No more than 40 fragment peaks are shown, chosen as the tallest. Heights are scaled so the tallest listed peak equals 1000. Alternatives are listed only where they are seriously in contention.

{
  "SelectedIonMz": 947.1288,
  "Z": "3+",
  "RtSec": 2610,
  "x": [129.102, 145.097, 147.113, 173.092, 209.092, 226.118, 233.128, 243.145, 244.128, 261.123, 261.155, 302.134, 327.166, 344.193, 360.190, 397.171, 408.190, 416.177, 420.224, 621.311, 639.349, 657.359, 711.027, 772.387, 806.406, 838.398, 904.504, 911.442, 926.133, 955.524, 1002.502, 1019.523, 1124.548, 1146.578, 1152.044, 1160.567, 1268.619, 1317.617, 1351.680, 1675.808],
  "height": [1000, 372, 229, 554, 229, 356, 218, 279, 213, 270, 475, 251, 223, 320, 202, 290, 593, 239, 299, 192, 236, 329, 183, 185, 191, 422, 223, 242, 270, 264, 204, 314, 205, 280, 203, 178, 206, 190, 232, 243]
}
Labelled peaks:
129.102: y1-H2O
145.097: a2
147.113: y1
173.092: b2
233.128: internal YP-CO
243.145: y2-H2O
244.128: y2-NH3
261.123: internal YP
261.155: y2
302.134: b3
344.193: y3-CH4SO
360.190: internal PYV
408.190: y3
416.177: b4
639.349: b6-H2O
657.359: b6
772.387: b7
806.406: y14-CH4SO(2+)
838.398: y14(2+)
955.524: y9-CH4SO
1002.502: y9-NH3
1019.523: y9
1124.548: b19(2+)
1146.578: b10-H2O
1351.680: y12-CH4SO
1675.808: y14
ID: TAENKLDTKYPYVC(+57.02)HAELNAIM(+15.99)NK
Certainty: 0.90
Next best: none found
Calculated mass: 2838.3681 Da
Protein: Deoxycytidylate deaminase (DCTD, P32321)
Organism: Homo sapiens
Observed mass: 2838.365 Da
Residues whose order the peaks leave open: T1-A2, K5-L6, T8-Y10, P11-H15, A16-N19, A20-I21

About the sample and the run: Biological source: Homo sapiens. Recorded for this sample: clinical group: histologically normal; time: fetal; material: ovary; extract: basic reversed-phase peptide fractionation; method: basic reversed-phase fractionation, LTQ Orbitrap Elite; fraction: 22. Protease: trypsin. Frag. method: HCD.